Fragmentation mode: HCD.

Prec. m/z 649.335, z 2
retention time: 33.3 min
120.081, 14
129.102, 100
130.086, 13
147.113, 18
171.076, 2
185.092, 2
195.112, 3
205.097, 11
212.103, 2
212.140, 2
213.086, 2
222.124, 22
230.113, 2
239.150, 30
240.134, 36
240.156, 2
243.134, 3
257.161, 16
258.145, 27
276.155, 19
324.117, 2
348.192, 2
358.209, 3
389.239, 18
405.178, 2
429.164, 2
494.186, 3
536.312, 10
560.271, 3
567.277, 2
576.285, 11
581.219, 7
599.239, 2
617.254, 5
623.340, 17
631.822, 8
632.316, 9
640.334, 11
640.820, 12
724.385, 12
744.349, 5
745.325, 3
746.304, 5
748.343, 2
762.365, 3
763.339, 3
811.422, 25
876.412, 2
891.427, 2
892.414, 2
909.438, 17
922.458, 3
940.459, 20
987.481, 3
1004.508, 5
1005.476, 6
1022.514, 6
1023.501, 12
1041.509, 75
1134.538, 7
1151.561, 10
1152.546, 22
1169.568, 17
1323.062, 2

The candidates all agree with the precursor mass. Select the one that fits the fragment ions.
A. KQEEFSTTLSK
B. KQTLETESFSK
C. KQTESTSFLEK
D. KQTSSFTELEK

C, that is, KQTESTSFLEK. Matching the b and y ions to the spectrum gives 6 for A, 8 for B, 17 for C and 12 for D.

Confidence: 99%
Fragment matches:
m/z 147.113: y1
m/z 276.155: y2
m/z 389.239: y3
m/z 536.312: y4
m/z 623.340: y5
m/z 724.385: y6
m/z 811.422: y7
m/z 940.459: y8
m/z 1041.509: y9
m/z 1169.568: y10
m/z 257.161: b2
m/z 358.209: b3
m/z 762.365: b7
m/z 909.438: b8
m/z 1022.514: b9
m/z 1151.561: b10
m/z 576.285: b10++
m/z 129.102: y1-H2O
m/z 130.086: y1-NH3
m/z 258.145: y2-H2O
m/z 922.458: y8-H2O
m/z 1023.501: y9-H2O
m/z 1152.546: y10-NH3
m/z 239.150: b2-H2O
m/z 240.134: b2-NH3
m/z 744.349: b7-H2O
m/z 745.325: b7-NH3
m/z 891.427: b8-H2O
m/z 892.414: b8-NH3
m/z 1004.508: b9-H2O
m/z 1005.476: b9-NH3
m/z 1134.538: b10-NH3
m/z 567.277: b10-H2O++
m/z 640.334: p-H2O++
m/z 640.820: p-NH3++
m/z 212.103: int. QT-H2O
m/z 230.113: int. QT
m/z 243.134: int. LE
m/z 348.192: int. SFL
m/z 120.081: immonium F